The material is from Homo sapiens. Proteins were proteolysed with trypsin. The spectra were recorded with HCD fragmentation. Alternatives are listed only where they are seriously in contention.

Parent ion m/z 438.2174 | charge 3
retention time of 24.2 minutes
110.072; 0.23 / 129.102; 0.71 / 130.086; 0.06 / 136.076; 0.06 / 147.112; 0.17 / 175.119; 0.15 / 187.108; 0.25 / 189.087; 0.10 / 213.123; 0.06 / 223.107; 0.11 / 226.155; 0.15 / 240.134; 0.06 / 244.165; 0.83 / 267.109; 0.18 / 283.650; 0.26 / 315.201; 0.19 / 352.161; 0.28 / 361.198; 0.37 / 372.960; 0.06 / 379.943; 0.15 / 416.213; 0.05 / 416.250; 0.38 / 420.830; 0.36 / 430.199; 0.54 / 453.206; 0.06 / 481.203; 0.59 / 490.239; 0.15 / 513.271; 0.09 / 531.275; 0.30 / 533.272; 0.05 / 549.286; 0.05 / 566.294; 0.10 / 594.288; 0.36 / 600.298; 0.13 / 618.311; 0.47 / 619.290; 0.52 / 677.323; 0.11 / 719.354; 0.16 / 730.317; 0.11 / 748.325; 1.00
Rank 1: DVHEITSDTAPK
Confidence in the match: 0.99
Not ruled out: none in contention
Monoisotopic mass: 1311.6307 Da
Precursor mass error: -0.2 ppm
Matched intensity: 59%
Taxon: Homo sapiens
Observed mass: 1311.630 Da
Peak assignments:
110.072; 0.23 [H immonium] / 129.102; 0.71 [y1-18] / 130.086; 0.06 [y1-17] / 136.076; 0.06 [n/a] / 147.112; 0.17 [y1] / 175.119; 0.15 [n/a] / 187.108; 0.25 [a2] / 189.087; 0.10 [int. TS] / 213.123; 0.06 [n/a] / 223.107; 0.11 [n/a] / 226.155; 0.15 [y2-18] / 240.134; 0.06 [n/a] / 244.165; 0.83 [y2] / 267.109; 0.18 [int. HE] / 283.650; 0.26 [n/a] / 315.201; 0.19 [y3] / 352.161; 0.28 [b3] / 361.198; 0.37 [n/a] / 372.960; 0.06 [n/a] / 379.943; 0.15 [n/a] / 416.213; 0.05 [n/a] / 416.250; 0.38 [y4] / 420.830; 0.36 [n/a] / 430.199; 0.54 [n/a] / 453.206; 0.06 [a4] / 481.203; 0.59 [b4] / 490.239; 0.15 [n/a] / 513.271; 0.09 [y5-18] / 531.275; 0.30 [y5] / 533.272; 0.05 [n/a] / 549.286; 0.05 [n/a] / 566.294; 0.10 [a5] / 594.288; 0.36 [b5] / 600.298; 0.13 [y6-18] / 618.311; 0.47 [y6] / 619.290; 0.52 [n/a] / 677.323; 0.11 [b6-18] / 719.354; 0.16 [y7] / 730.317; 0.11 [n/a] / 748.325; 1.00 [n/a]